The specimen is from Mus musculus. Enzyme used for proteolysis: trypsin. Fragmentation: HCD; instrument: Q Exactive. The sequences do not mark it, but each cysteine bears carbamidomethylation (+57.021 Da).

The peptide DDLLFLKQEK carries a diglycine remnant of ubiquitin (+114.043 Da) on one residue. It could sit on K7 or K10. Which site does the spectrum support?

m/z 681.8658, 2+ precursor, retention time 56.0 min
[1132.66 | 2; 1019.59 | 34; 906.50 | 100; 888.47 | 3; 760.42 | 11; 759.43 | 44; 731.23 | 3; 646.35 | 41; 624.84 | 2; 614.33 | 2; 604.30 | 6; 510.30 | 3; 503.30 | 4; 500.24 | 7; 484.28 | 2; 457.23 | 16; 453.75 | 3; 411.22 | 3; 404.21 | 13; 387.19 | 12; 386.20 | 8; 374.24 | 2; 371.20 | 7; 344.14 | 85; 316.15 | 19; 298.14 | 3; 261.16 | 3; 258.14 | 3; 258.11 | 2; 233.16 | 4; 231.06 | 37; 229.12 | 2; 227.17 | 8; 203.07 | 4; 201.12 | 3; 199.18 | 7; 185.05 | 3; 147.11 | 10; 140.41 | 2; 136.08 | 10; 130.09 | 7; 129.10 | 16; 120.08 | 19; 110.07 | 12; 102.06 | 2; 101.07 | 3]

The modification is placed on K7, which gives DDLLFLK[+114.0429]QEK. The signal assigned to y1+ at 147.11 and y3+ at 404.21 is compatible with K7 and not with K10.

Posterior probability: 99%
Assignments: immonium Q at 101.07; immonium E at 102.06; immonium F at 120.08; y1-H2O+ at 129.10; y1-NH3+ at 130.09; y1+ at 147.11; int LL-CO at 199.18; int DL-CO at 201.12; a2+ at 203.07; int LL at 227.17; int DL at 229.12; b2+ at 231.06; int LF-CO at 233.16; int QE at 258.11; y2-H2O+ at 258.14; int LF at 261.16; a3+ at 316.15; b3+ at 344.14; int K[+114.0429]Q at 371.20; y3-H2O+ at 386.20; y3-NH3+ at 387.19; y3+ at 404.21; y6++ at 453.75; b4+ at 457.23; int K[+114.0429]QE at 500.24; int FLK[+114.0429] at 503.30; y7++ at 510.30; b5+ at 604.30; y4+ at 646.35; y5+ at 759.43; y6+ at 906.50; y7+ at 1019.59; y8+ at 1132.66